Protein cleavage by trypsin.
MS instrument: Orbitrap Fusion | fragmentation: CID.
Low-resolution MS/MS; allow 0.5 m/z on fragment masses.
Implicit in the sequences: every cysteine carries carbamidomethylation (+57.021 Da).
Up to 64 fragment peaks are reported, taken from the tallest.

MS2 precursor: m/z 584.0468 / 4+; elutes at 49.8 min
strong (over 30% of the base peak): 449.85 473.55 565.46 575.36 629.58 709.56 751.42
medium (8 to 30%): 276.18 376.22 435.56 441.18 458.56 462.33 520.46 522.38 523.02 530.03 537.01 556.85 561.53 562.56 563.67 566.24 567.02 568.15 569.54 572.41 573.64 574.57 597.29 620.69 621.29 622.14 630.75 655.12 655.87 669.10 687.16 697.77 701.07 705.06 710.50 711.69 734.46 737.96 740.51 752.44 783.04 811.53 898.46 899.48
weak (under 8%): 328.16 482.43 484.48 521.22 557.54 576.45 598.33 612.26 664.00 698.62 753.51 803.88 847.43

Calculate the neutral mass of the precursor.
2332.158 Da, from (m/z − 1.00728) × 4.

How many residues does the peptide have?
20 amino acid residues.

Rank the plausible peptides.
1) ELTRDPGFCQGGVNIHYLEK, 99%

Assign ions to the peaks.
276.18 → y2
473.55 → y12 3+
537.01 → y9 2+
565.46 → y10 2+
597.29 → b5-H2O
612.26 → y16 3+
629.58 → y11 2+
664.00 → y17 3+
709.56 → y12 2+ or b13 2+
751.42 → b7-H2O
752.44 → b7-H2O isotope
783.04 → y13 2+
811.53 → y14 2+
898.46 → b8-H2O or y7-H2O

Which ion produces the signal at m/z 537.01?
Peak m/z 537.01 -> y9 2+: the last 9 residues (GVNIHYLEK), charge 2+.

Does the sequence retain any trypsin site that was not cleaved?
Total missed: 1 (after R4).

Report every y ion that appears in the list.
y2, y9, y10, y11, y12, y13, y14, y16 and y17.